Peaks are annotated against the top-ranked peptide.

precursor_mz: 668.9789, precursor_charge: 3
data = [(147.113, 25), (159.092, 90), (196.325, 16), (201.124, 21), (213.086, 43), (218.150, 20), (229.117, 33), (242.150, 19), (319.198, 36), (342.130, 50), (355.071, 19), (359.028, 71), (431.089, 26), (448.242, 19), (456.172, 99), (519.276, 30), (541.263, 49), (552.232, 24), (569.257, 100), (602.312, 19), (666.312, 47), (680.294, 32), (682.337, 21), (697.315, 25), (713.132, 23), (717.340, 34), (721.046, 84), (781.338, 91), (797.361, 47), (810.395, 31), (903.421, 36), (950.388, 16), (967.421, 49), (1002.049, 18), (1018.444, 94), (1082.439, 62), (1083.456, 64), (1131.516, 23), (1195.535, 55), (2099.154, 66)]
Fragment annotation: y1 147.113 | y2 218.150 | y3 319.198 | y4 448.242 | y5 519.276 | y6 666.312 | y7 781.338 | y8 967.421 | y9 1082.439 | y10 1195.535 | b3 242.150 | b7 697.315 | b8 810.395 | y2-NH3 201.124 | y6-CH4SO 602.312 | y7-CH4SO 717.340 | y8-CH4SO 903.421 | y8-NH3 950.388 | y9-CH4SO 1018.444 | b7-NH3 680.294 | int PDE 342.130 | int PDEN 456.172 | int PDENI 569.257 | int PDENIL 682.337 | Imm-W 159.092
Assignment: AGIPDENILDWDM(ox)AETAK
Reliability: very high, 99%
Modifications: oxidation on M13 | Chemical formula: C86H133N21O32S | Calculated mass: 2003.9146 Da | Mass error: +0.1 ppm | Matched intensity: 65% | Cleavages seen: 12 of 17 | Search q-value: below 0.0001 | Taxon: Sordaria macrospora | Precursor neutral mass: 2003.915 Da | Order not shown by the fragments: A1-I3, P4-N7

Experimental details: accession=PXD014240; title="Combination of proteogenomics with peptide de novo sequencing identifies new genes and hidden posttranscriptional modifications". The sample material stems from Sordaria macrospora. Conditions of this sample: strain: R19027 (wild type); genotype: wild type; genome: PRJNA391581; material: mycelium; time: 7 days; medium: BMM liquid medium; method: trypsin digestion, pH 8. enzyme=trypsin.